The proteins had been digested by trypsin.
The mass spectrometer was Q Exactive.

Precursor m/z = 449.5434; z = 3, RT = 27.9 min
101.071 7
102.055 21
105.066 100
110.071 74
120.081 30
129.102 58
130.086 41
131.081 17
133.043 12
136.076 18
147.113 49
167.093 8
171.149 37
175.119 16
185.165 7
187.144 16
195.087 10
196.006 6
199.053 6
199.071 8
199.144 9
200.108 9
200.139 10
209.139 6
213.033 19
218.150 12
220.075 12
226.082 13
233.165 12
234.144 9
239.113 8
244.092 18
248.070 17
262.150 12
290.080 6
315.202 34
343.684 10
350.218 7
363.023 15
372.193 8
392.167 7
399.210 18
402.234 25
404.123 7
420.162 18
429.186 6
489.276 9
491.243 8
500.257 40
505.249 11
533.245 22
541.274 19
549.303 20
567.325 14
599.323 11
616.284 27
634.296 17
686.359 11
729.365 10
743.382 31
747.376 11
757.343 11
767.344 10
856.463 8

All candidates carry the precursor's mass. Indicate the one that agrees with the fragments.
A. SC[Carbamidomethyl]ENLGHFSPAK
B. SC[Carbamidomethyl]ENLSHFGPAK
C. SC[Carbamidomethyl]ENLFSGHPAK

Selected: A, SC[Carbamidomethyl]ENLGHFSPAK. Matches among the b and y ions: 11 for A, 7 for B and 7 for C.

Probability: 99%
Labelled peaks: y1 (147.113), y2 (218.150), y3 (315.202), y4 (402.234), y5 (549.303), y6 (686.359), y6^2+ (343.684), y7 (743.382), y7^2+ (372.193), y8 (856.463), b2 (248.070), y1-H2O (129.102), y1-NH3 (130.086), y2-H2O (200.139), y10-H2O^2+ (541.274), a2 (220.075), C[Carbamidomethyl]EN internal (404.123), GHFS internal (429.186), imm E (102.055), imm H (110.071), imm F (120.081), imm C(cam) (133.043)